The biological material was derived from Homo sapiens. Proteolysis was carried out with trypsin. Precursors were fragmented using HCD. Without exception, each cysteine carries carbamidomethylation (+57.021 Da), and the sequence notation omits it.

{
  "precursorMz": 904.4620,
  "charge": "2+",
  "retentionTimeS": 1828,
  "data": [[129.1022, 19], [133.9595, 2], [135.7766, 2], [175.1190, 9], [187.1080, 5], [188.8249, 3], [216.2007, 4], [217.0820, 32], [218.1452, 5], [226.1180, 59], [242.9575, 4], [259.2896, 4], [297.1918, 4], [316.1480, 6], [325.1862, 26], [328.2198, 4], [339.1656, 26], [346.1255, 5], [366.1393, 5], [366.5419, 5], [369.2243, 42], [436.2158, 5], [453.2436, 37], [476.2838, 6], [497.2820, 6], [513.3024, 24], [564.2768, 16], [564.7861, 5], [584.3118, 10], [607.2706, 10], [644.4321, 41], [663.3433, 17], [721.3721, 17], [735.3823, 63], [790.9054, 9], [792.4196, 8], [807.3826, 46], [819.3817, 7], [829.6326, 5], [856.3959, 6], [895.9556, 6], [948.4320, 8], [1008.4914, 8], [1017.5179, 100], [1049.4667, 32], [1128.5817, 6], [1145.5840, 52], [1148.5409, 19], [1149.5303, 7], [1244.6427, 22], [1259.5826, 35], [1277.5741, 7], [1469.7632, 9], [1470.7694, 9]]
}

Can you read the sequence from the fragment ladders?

Precursor record: m/z 904.4620 | charge 2+ | neutral mass 1806.909 Da.

In the y series, reading runs from the C-terminus and begins at water plus a proton (19.018):
y1 175.1190: +156.1012 = R
y3 369.2243: +194.1053 = possibly P + P
y4 497.2820: +128.0577 = Q
y5 584.3118: +87.0298 = S
y6 721.3721: +137.0603 = H
y7 792.4196: +71.0475 = A
y9 1017.5179: +225.0983 = a gap, perhaps P + Q
y10 1145.5840: +128.0661 = Q
y11 1244.6427: +99.0587 = V
y13 1469.7632: +225.1205 = a gap, perhaps P + Q
Intact peptide (MH+) less the final y ion: 338.15 = unidentified residues

b ladder from the N-terminus, baseline proton = 1.007:
b? 339.1656: +338.1583 = unidentified residues
b? 436.2158: +97.0502 = P
b? 564.2768: +128.0610 = Q
b? 663.3433: +99.0665 = V

The steps fix <338.1583>PQVQ<225.0983>AHSQ<194.1053>R, where a mass stands for residues that they leave open.

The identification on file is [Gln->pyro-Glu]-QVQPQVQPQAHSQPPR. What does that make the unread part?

338.1583 Da is [Gln->pyro-Glu]-QVQ, whose residues add up to 338.159.
225.0983 Da is PQ, whose residues add up to 225.111.
194.1053 Da is PP, whose residues add up to 194.106.
Peptide mass: 1806.913 Da (calculated).

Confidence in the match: confident
Fragment assignments:
175.1190  y1
369.2243  y3
497.2820  y4
584.3118  y5
721.3721  y6
792.4196  y7
1017.5179  y9
1145.5840  y10
1244.6427  y11
1469.7632  y13
735.3823  y13 2+
339.1656  b3
436.2158  b4
564.2768  b5
663.3433  b6
564.7861  y10-NH3 2+
790.9054  y14-NH3 2+
895.9556  parent-NH3 2+
226.1180  internal QP
325.1862  internal VQP
453.2436  internal VQPQ
1470.7694  y13 iso1